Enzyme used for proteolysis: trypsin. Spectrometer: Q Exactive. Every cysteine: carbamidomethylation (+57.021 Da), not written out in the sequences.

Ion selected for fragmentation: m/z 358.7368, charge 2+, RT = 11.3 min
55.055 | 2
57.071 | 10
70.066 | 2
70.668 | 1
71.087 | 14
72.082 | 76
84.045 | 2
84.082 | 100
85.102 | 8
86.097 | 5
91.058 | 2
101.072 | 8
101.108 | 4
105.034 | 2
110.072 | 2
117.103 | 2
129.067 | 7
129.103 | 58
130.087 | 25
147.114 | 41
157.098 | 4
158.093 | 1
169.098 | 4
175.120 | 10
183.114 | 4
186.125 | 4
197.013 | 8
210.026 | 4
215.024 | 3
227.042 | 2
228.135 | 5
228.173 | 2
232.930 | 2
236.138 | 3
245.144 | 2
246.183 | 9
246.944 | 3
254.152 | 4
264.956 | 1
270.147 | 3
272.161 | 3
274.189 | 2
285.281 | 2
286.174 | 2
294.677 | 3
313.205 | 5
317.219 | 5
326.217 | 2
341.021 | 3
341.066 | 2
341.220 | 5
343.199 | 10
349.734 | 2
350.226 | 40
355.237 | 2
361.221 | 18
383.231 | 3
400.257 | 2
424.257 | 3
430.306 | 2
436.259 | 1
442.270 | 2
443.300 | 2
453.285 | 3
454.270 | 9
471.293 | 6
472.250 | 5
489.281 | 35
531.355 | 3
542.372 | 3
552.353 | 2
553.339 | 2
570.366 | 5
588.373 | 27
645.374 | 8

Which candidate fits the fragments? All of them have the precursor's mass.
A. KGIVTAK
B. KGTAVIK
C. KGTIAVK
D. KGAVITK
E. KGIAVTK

The answer is C. b and y ions matched in the spectrum: 5 for A, 6 for B, 10 for C, 5 for D and 5 for E.

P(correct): 99%
Annotated peaks:
m/z 72.082: immonium V
m/z 84.082: immonium K-NH3
m/z 86.097: immonium L/I
m/z 101.108: a1
m/z 129.103: y1-H2O
m/z 130.087: y1-NH3
m/z 147.114: y1
m/z 169.098: b2-NH3
m/z 186.125: b2
m/z 228.173: y2-H2O
m/z 246.183: y2
m/z 254.152: int. GTI-H2O
m/z 270.147: b3-NH3
m/z 272.161: int. GTI
m/z 286.174: y6-NH3(2+)
m/z 317.219: y3
m/z 343.199: int. GTIA
m/z 349.734: p-H2O(2+)
m/z 350.226: p-NH3(2+)
m/z 383.231: b4-NH3
m/z 400.257: b4
m/z 430.306: y4
m/z 443.300: a5
m/z 453.285: b5-H2O
m/z 454.270: b5-NH3
m/z 471.293: b5
m/z 531.355: y5
m/z 542.372: a6
m/z 552.353: b6-H2O
m/z 553.339: b6-NH3
m/z 570.366: b6
m/z 588.373: y6